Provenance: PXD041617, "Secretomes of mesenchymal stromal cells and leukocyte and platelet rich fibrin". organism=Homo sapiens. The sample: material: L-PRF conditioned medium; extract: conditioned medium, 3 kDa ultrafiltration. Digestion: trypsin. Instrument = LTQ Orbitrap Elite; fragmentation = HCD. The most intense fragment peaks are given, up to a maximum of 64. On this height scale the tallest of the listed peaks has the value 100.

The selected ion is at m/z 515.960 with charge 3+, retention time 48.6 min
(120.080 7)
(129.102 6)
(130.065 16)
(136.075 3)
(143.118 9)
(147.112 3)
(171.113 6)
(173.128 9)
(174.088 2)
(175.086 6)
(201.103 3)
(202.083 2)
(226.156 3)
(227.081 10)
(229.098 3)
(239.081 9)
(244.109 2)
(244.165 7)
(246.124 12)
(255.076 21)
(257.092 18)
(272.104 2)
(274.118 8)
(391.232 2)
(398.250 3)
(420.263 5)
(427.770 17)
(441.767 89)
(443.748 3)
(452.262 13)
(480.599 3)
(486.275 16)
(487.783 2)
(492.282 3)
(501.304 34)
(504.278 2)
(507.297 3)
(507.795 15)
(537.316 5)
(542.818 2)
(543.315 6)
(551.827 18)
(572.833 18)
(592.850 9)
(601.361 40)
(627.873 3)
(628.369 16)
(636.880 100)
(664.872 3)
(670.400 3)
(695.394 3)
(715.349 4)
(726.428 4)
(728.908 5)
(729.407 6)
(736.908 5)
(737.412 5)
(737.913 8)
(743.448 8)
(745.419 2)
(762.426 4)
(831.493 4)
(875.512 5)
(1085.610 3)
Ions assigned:
- 147.112: y1 +K
- 244.165: y2 +P
- 391.232: y3 +F
- 762.426: y6 +SQR
- 875.512: y7 +L
- 551.827: y9++ +AR
- 601.361: y10++ +V
- 636.880: y11++ +A
- 737.913: y12++ +W[Oxidation]
- 492.282: y12+++
- 274.118: b2 +AW[Oxidation]
- 129.102: y1-H2O
- 226.156: y2-H2O
- 507.297: y8-H2O++
- 507.795: y8-NH3++
- 1085.610: y9-NH3
- 542.818: y9-H2O++
- 543.315: y9-NH3++
- 592.850: y10-NH3++
- 627.873: y11-H2O++
- 628.369: y11-NH3++
- 728.908: y12-H2O++
- 729.407: y12-NH3++
- 246.124: a2
- 143.118: internal-AV-CO
- 171.113: internal-AV
- 398.250: internal-AVAR
- 120.080: imm F
Proposed sequence: AW[Oxidation]AVARLSQRFPK
Chance of being right: 0.90
Modified residues: oxidation on W2; Molecular formula: C71H112N22O17; Calculated mass: 1544.8576 Da; Explained intensity: 47%; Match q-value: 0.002; Precursor neutral mass: 1544.858 Da